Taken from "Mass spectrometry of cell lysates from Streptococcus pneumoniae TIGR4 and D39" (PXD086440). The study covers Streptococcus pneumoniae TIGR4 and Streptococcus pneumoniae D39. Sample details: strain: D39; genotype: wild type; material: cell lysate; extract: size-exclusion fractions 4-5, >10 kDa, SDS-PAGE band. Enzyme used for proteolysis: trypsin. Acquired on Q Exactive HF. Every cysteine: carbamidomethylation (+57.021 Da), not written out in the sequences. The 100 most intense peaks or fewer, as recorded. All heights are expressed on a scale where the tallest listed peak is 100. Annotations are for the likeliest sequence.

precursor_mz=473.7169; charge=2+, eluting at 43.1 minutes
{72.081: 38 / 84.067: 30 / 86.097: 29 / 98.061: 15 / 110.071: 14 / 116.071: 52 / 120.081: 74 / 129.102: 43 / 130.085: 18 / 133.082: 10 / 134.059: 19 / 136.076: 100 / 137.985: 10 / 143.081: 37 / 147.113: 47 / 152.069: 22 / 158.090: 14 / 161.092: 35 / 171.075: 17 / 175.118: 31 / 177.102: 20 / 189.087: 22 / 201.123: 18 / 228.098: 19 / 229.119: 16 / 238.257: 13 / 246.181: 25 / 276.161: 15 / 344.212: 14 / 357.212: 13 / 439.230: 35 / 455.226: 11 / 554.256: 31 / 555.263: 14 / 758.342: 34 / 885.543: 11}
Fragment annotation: y1 +R = 175.118, y2 +T = 276.161, y3 +Y = 439.230, y4 +D = 554.256, y6 +GF = 758.342, b2 +ST = 189.087, y1-NH3 = 158.090, b2-H2O = 171.075, b3-H2O = 228.098, a2 = 161.092, imm F = 120.081, imm Y = 136.076, y4 isotope = 555.263
ID: STGFDYTR (confidence 0.99)
Elemental formula: C41H59N11O15
Calculated mass: 945.4192 Da
Mass error: +0.0 ppm
Share of listed intensity explained: 46%
Backbone bonds with an ion: 5 of 7
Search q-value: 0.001
Source protein: homocysteine desulfhydrase (SPD_1353, A0A0H2ZM83)
Position in protein: 43-50
Measured neutral mass: 945.419 Da
Residues the ladder does not order: S1-T2, G3-F4